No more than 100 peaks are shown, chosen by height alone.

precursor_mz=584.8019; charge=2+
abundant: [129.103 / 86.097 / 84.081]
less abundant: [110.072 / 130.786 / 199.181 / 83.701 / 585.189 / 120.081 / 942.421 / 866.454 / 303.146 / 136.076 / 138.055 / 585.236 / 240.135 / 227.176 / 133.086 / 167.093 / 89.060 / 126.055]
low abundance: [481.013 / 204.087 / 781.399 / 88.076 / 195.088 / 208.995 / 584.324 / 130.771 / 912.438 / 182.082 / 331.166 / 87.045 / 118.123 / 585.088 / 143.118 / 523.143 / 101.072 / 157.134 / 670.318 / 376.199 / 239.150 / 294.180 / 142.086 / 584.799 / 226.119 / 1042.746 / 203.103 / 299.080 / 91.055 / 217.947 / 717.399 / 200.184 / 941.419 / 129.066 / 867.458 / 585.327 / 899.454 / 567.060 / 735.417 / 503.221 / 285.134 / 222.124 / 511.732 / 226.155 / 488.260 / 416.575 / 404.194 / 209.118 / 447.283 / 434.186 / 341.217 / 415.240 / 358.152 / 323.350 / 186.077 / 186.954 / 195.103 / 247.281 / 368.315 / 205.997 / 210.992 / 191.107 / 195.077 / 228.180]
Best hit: KQLEHVMHF
ID confidence: 99%
Molecular formula: C53H81N15O13S; Mass error: +2.9 ppm; Share of listed intensity explained: 33%; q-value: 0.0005; Protein: Transcription intermediary factor 1-alpha (TRIM24, O15164); Residues: 354-362; Taxon: Homo sapiens; Observed mass: 1167.589 Da; Residues whose order the peaks leave open: K1-Q2, L3-E4, H5-V6, H8-F9
Annotated peaks: 86.097 imm(L/I), 84.081 imm(K-NH3), 110.072 imm(H), 120.081 imm(F), 866.454 b7, 303.146 y2, 240.135 b2-NH3, 912.438 y7, 101.072 imm(Q), 670.318 y5, 239.150 b2-H2O, 584.799 precursor(2+), 717.399 b6-H2O, 867.458 b7 iso1, 735.417 b6, 285.134 y2-H2O, 434.186 y3

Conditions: Derived from Homo sapiens. Recorded for this sample: material: leukemic blasts; clinical group: acute myeloid leukemia; extract: MHC class I peptides. Enzyme field: none; sample not digested. Recorded on Q Exactive HF.